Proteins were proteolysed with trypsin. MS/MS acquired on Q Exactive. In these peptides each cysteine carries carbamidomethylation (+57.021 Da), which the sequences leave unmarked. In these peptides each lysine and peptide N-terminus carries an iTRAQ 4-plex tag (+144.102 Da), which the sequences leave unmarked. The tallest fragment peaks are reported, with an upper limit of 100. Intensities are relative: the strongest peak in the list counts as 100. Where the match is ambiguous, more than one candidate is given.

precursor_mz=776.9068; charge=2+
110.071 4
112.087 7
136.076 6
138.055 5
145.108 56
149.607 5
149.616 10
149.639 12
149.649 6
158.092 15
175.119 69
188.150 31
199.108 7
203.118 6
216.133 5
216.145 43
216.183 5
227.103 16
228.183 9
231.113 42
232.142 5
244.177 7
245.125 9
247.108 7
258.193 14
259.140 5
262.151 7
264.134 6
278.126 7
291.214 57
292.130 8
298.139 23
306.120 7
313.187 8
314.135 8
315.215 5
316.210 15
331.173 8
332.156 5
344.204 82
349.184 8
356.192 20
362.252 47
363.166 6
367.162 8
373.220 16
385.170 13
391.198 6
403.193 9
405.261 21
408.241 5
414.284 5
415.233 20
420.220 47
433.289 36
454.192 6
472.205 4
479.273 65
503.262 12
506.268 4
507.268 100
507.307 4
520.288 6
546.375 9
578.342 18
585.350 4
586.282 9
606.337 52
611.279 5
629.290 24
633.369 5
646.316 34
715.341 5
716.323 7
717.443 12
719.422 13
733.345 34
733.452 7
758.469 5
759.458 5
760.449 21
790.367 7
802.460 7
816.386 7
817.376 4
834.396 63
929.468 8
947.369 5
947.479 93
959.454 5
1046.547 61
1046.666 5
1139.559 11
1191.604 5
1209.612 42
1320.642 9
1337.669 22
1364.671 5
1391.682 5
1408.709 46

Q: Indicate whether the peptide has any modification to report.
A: None to report.

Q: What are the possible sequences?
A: AQYVLTSPEASSR, very strong, 99%

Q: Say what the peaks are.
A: b3 at 507.268; y9 at 947.479; b2 at 344.204; y1 at 175.119; a3 at 479.273; y8 at 834.396; y10 at 1046.547; intact tag at 145.108; b4 at 606.337; y4 at 420.220; b1 at 216.145; y11 at 1209.612; y6 at 646.316; y7 at 733.345; a1 at 188.150; y6-17 at 629.290; internal PEA at 298.139; y12 at 1337.669; a4 at 578.342; internal PE at 227.103; y1-17 at 158.092; a2 at 316.210; internal SPEA at 385.170; b5 at 719.422; y12-17 at 1320.642; y2-17 at 245.125; y4-17 at 403.193; internal SPE at 314.135; y9-18 at 929.468; y3 at 349.184; y3-18 at 331.173; internal QY at 292.130; internal PE-28 at 199.108; y2 at 262.151; y7-17 at 716.323; y8-18 at 816.386; imm(R-17) at 112.087; b6-18 at 802.460; internal QYV at 391.198; internal QY-28 at 264.134; imm(Y) at 136.076; y7-18 at 715.341; y11-18 at 1191.604; y3-17 at 332.156; y8-17 at 817.376; internal PEASS at 472.205

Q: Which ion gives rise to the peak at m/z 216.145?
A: Assignment for m/z 216.145: b1, i.e. the first residue (A), charge 1+.

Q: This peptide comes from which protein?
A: Phosphatidylinositol-glycan-specific phospholipase D (Gpld1, O70362), residues 784 to 796.

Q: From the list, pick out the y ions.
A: y1, y2, y3, y4, y6, y7, y8, y9, y10, y11 and y12.

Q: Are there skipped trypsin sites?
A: Missed cleavages: none.